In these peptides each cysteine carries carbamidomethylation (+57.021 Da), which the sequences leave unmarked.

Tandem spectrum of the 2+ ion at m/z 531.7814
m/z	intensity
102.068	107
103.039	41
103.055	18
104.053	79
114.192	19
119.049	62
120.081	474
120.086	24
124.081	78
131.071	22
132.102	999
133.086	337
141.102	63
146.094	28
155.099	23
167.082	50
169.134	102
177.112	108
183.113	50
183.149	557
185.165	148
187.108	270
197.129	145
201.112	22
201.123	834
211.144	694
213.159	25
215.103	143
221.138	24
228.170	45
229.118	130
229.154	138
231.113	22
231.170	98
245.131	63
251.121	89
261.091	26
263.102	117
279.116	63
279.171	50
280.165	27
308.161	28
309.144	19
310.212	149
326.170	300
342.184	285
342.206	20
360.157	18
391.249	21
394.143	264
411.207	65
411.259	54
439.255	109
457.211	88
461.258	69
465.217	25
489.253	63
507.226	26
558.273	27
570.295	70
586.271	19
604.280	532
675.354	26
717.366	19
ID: DLPIMFDVL, probability 0.99
Modifications: none
Bonds covered: 7 of 8
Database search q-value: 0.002
From protein: Transmembrane glycoprotein NMB (GPNMB, Q14956)
Protein positions: 258-266
Species: Homo sapiens
Precursor neutral mass: 1061.548 Da
Ions assigned:
104.053 → imm M
120.081 → imm F
132.102 → y(1)
201.123 → a(2)
213.159 → y(2)-H2O
229.118 → b(2)
231.170 → y(2)
308.161 → b(3)-H2O
326.170 → b(3)
342.184 → PIM internal
394.143 → MFD internal
411.259 → a(4)
439.255 → b(4)
489.253 → PIMF internal
507.226 → IMFD internal
570.295 → b(5)
604.280 → PIMFD internal
717.366 → b(6)

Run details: Sample: Homo sapiens. Sample conditions: material: brain microvessels; extract: tryptic peptides (FASP). Digestion of the proteins employed trypsin. Which instrument and fragmentation? Q Exactive HF and HCD.